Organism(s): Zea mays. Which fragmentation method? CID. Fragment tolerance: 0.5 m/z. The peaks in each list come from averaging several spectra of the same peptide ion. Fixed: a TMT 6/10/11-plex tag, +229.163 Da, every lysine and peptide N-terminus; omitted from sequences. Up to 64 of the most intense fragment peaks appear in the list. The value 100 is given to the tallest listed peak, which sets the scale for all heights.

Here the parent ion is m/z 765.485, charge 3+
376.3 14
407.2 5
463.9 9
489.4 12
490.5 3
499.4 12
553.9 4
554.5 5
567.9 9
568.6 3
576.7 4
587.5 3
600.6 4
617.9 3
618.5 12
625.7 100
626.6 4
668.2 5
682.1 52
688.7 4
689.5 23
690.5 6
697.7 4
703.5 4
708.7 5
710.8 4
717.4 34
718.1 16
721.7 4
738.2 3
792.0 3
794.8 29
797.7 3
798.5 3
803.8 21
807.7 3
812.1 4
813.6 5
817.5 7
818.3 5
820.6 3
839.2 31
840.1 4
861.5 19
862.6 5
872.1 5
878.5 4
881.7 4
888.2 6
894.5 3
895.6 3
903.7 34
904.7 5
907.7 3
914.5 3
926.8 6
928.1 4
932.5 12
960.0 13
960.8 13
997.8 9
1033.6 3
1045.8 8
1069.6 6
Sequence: KLLLAHDLATAAELK (very high, 99%)
Modified residues: only the fixed ones
Elemental formula: C97[13C]12H187N22[15N]3O27
Monoisotopic mass: 2293.4342 Da
Residues whose order the peaks leave open: T10-A11
Assignments: y1 376.3, b4++ 463.9, y2 489.4, y2 M+1 490.5, b5++ 499.4, b6++ 567.9, b1 587.5, y3 618.5, b7++ 625.7, b8++ 682.1, y4 689.5, y4 M+1 690.5, b9++ 717.4, b11-H2O++ 794.8, b11++ 803.8, b12++ 839.2, y6 861.5, y6 M+1 862.6, b13++ 903.7, b4 926.8, y7 932.5, b14++ 960.0, b5 997.8, y8 1045.8